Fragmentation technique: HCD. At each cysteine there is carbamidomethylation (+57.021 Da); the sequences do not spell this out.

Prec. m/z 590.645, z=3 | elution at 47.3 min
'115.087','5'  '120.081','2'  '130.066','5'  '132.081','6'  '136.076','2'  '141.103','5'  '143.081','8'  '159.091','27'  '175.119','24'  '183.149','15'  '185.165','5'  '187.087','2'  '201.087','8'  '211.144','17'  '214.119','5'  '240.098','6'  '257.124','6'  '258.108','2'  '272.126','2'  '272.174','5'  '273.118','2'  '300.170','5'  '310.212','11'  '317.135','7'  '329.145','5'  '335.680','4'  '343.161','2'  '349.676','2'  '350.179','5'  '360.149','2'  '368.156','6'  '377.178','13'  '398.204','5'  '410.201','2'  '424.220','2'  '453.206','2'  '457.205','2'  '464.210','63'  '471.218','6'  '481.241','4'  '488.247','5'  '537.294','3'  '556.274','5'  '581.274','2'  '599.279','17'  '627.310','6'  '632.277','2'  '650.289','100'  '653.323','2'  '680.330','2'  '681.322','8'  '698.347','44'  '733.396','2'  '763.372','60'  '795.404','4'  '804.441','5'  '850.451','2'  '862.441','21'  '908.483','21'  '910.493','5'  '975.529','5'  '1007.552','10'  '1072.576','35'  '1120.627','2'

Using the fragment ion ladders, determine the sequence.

Neutral mass 1768.913 Da (precursor m/z 590.645, 3+).

Here is the y series, read from the C-terminus and starting from water plus a proton (19.018):
y1 175.119: +156.101 = R
y3 377.178: +202.059 = possibly A + M, or D + S (order not shown)
y4 464.210: +87.032 = S
y5 650.289: +186.079 = W
y6 763.372: +113.083 = L/I
y7 862.441: +99.069 = V
y8 975.529: +113.088 = L/I
y9 1072.576: +97.047 = P
MH+ exceeds the last y ion by 697.34, corresponding to a gap, not read here

In the b series, reading runs from the N-terminus and begins at a proton (1.007):
b2 143.081: +142.074 = a gap consistent with A + A
b3 214.119: +71.038 = A
b4 343.161: +129.042 = E
b5 471.218: +128.057 = Q
b6 599.279: +128.061 = Q
b7 698.347: +99.068 = V
b8 795.404: +97.057 = P
b9 908.483: +113.079 = L/I
b10 1007.552: +99.069 = V
b11 1120.627: +113.075 = L/I

That gives {142.074}AEQQVPLVLWS{202.059}R; these steps do not settle the rest. Any L could be I.

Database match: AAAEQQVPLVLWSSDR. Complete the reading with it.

- AA: calculated 142.074, observed 142.074
- SD: calculated 202.059, observed 202.059
Calculated mass 1768.911 Da; observed 1768.913 Da.

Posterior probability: 99%
Marked peaks: a2 = 115.087, b2 = 143.081, imm. W = 159.091, y1 = 175.119, internal PL-28 = 183.149, internal AE = 201.087, internal PL = 211.144, b3 = 214.119, internal EQ-18 = 240.098, internal QQ = 257.124, internal EQ = 258.108, internal AAE = 272.126, internal LW-28 = 272.174, y2-17 = 273.118, internal LW = 300.170, internal VPL = 310.212, y5-17^2 = 317.135, internal AEQ = 329.145, b4 = 343.161, y3-17 = 360.149, y3 = 377.178, b5-18 = 453.206, internal AEQQ = 457.205, y4 = 464.210, b5 = 471.218, b6 = 599.279, y5-18 = 632.277, y5 = 650.289, b7-18 = 680.330, b7-17 = 681.322, b7 = 698.347, y6 = 763.372, b8 = 795.404, y7 = 862.441, b9 = 908.483, y8 = 975.529, b10 = 1007.552, y9 = 1072.576, b11 = 1120.627